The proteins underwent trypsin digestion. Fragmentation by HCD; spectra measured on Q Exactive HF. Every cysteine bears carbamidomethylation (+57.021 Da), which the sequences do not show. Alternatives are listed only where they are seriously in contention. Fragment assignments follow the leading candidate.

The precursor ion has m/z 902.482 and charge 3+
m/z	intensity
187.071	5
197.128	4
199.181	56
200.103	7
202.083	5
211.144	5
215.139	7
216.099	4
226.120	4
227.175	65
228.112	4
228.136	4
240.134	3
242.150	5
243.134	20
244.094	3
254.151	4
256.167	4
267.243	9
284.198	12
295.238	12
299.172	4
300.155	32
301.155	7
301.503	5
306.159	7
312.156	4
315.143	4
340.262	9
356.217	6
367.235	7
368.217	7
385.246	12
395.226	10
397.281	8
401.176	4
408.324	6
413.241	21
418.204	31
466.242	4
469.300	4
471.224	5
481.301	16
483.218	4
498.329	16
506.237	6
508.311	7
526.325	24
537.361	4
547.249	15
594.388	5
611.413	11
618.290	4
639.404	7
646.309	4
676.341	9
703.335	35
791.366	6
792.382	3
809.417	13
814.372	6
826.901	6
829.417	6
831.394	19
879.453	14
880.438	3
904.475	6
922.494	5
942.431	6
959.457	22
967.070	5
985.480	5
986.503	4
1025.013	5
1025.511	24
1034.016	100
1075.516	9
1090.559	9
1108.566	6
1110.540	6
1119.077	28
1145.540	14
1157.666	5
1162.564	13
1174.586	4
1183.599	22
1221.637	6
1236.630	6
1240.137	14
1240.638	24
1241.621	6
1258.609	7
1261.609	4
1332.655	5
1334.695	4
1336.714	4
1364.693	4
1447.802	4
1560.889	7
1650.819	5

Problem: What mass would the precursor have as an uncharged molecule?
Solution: 2704.424 Da, found by subtracting 1.00728 from the m/z and multiplying the difference by 3.

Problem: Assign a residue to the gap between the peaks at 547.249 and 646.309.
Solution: A residue mass of 99.068, that of valine (V), matches the observed gap of 99.060.

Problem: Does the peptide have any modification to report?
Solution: Nope.

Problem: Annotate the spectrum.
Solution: 1034.016 (y18(2+)), 227.175 (b2), 199.181 (a2), 703.335 (y7), 300.155 (int(LEG)), 418.204 (y4), 1119.077 (y20(2+)), 526.325 (b5), 1240.638 (y22(2+) 13C), 1025.511 (y18-NH3(2+)), 959.457 (y9), 1183.599 (y21(2+)), 413.241 (int(LLEG)), 243.134 (int(LE)), 831.394 (y8), 498.329 (a5), 547.249 (y5), 1240.137 (y22(2+)), 1145.540 (y10), 879.453 (y15(2+)), 611.413 (a6), 340.262 (b3), 1090.559 (y19(2+)), 1560.889 (b14), 639.404 (b6), 508.311 (b5-H2O), 215.139 (int(IT)), 1258.609 (y11), 356.217 (int(LLE)), 942.431 (y9-NH3), 1110.540 (y20-NH3(2+)), 814.372 (y8-NH3), 187.071 (int(EG)), 471.224 (y9-H2O(2+)), 1025.013 (y18-H2O(2+)), 211.144 (int(LP)), 985.480 (y17(2+)), 646.309 (y6), 197.128 (int(IT-H2O)), 1174.586 (y21-H2O(2+)), 1447.802 (b13), 469.300 (b4), 401.176 (y4-NH3), 466.242 (int(PPDR)), 315.143 (y6-NH3(2+)), 792.382 (y14-H2O(2+)), 244.094 (int(EGG))

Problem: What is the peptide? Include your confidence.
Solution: LLLEGLPPDRITELWQQGVEGGER
Assignment confidence: 99%

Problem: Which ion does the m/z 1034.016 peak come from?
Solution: That peak, m/z 1034.016, is y18(2+): the last 18 residues (PPDRITELWQQGVEGGER), charge 2+.

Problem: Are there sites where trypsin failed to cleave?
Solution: Cleavage did not occur after R10; the total is 1.

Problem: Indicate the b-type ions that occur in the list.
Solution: b2, b3, b4, b5, b6, b13 and b14.

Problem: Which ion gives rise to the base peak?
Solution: At m/z 1034.016: y18(2+), corresponding to the last 18 residues (PPDRITELWQQGVEGGER), charge 2+.